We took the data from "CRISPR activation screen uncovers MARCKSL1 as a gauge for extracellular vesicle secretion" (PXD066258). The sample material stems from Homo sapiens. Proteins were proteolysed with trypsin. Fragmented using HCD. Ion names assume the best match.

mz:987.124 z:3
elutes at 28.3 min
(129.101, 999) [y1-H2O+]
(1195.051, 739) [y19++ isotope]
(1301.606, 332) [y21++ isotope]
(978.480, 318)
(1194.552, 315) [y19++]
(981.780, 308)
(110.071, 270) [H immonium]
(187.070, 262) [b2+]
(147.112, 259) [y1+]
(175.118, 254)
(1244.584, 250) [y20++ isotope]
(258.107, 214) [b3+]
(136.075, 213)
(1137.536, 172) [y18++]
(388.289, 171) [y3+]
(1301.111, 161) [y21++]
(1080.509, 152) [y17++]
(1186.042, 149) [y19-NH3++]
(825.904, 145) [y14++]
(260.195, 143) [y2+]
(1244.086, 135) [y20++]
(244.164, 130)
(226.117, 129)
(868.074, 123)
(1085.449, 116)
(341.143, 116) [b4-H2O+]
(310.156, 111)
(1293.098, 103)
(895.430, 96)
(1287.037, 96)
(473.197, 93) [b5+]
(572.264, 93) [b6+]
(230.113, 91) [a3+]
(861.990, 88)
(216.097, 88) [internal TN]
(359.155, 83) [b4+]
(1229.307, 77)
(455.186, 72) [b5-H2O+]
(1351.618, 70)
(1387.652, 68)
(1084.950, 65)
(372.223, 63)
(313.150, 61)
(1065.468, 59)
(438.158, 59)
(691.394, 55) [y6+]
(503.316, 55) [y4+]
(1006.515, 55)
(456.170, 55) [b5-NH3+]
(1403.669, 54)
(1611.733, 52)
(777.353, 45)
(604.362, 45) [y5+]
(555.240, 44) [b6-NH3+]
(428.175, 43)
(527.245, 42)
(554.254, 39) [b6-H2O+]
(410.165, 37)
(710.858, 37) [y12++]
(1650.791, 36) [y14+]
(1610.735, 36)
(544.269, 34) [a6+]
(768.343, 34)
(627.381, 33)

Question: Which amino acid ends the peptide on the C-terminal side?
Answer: Lysine (K).

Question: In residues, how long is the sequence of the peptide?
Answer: 25 residues.

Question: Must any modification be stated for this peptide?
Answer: No, nothing to report.

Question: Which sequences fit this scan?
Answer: ADATNVNNWHWTERDASNWSTDKLK - firm, 99%

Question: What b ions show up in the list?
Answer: b2, b3, b4, b5 and b6.

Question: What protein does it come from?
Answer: Activator of 90 kDa heat shock protein ATPase homolog 1 (AHSA1, O95433), residues 17 to 41.

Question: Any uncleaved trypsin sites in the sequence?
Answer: Uncut after R14 and K23; total 2.